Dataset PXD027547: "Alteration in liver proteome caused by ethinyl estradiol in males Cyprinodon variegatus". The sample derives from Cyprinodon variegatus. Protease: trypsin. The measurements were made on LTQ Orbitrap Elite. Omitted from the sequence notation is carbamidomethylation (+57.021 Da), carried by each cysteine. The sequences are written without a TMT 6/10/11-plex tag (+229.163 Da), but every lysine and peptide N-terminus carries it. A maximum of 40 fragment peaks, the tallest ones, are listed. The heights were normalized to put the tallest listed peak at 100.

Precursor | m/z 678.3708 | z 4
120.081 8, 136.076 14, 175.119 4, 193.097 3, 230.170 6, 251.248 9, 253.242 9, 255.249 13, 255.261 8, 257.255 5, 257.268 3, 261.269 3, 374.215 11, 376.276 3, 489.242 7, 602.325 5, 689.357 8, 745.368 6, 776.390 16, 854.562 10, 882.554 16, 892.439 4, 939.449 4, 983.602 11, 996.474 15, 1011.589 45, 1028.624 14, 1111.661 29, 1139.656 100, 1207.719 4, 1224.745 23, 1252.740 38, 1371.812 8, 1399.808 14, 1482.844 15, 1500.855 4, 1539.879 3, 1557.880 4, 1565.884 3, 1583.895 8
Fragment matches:
175.119	y1
374.215	y3
489.242	y4
602.325	y5
689.357	y6
776.390	y7
939.449	y8
996.474	y9
882.554	b4
1011.589	b5
1139.656	b6
1252.740	b7
1399.808	b8
1500.855	b9
1482.844	b9-H2O
1583.895	b10-H2O
854.562	a4
983.602	a5
1111.661	a6
1224.745	a7
1371.812	a8
120.081	imm. F
136.076	imm. Y
230.170	tag ion
Top hit: GKTHEQLFTTLGYSSLDQAR
Reliability: very high
Other contenders: n/a
Calculated monoisotopic mass: 2709.4492 Da | Precursor error: +1.8 ppm | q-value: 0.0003 | Protein: Serpin domain-containing protein (A0A3Q2DLZ7) | Taxon: Cyprinodon variegatus | Order taken from the database: G1-H4, T10-L11, Q18-A19